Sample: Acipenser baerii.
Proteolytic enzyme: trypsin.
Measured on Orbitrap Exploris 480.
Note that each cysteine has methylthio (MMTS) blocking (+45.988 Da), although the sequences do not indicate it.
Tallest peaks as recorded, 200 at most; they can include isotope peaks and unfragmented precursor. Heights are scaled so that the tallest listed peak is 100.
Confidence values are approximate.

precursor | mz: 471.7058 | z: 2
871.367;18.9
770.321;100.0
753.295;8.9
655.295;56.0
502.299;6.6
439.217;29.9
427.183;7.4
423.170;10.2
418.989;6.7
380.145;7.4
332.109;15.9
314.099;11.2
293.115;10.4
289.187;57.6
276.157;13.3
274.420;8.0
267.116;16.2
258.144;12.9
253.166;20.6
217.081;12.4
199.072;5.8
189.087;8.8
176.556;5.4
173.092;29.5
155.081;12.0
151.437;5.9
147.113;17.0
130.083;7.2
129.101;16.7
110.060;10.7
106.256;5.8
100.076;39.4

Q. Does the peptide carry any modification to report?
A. No, none to report.

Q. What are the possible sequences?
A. ATDSEYEK, high, 99%

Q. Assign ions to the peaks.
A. 129.10: y1-H2O; 147.11: y1; 155.08: b2-H2O; 173.09: b2; 189.09: internal-TD-CO; 199.07: internal-TD-H2O; 217.08: internal-TD; 258.14: y2-H2O; 276.16: y2; 293.12: internal-EY; 314.10: internal-DSE-H2O; 332.11: internal-DSE; 380.15: internal-SEY; 427.18: y7-H2O(2+); 439.22: y3; 655.30: y5; 753.30: y6-NH3; 770.32: y6; 871.37: y7

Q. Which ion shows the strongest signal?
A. mz=770.321; ion=y6; description=the last 6 residues (DSEYEK), charge 1+

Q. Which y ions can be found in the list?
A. y1, y2, y3, y5, y6 and y7.

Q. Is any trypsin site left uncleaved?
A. No missed sites.